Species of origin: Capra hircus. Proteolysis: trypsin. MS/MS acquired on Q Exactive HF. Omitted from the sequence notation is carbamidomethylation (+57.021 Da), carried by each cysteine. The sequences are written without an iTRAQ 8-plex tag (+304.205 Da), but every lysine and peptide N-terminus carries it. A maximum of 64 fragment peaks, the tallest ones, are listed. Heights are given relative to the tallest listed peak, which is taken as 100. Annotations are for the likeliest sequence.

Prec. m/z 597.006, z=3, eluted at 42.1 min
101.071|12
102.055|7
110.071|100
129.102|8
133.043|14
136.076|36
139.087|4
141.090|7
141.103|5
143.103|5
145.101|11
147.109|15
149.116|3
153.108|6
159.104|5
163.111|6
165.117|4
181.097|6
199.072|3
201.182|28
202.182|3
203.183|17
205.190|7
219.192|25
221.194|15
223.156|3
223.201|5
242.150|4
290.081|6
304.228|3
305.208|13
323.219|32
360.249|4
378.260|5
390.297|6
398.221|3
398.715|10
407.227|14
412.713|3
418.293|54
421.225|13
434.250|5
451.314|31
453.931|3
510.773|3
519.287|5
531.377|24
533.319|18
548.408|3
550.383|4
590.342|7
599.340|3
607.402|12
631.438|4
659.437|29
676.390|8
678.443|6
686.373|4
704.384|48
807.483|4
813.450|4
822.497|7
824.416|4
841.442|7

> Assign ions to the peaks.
{"Imm-Q": 101.071, "Imm-E": 102.055, "Imm-C(cam)": 133.043, "Imm-Y": 136.076, "tag ion": 305.208, "a1": 390.297, "b1": 418.293, "y1": 451.314, "b2": 531.377, "y2": 550.383, "y3": 607.402, "a3": 631.438, "b3": 659.437, "y4": 678.443, "y5": 807.483, "b4": 822.497}

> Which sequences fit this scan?
1. LLQYCEAGVK (99%)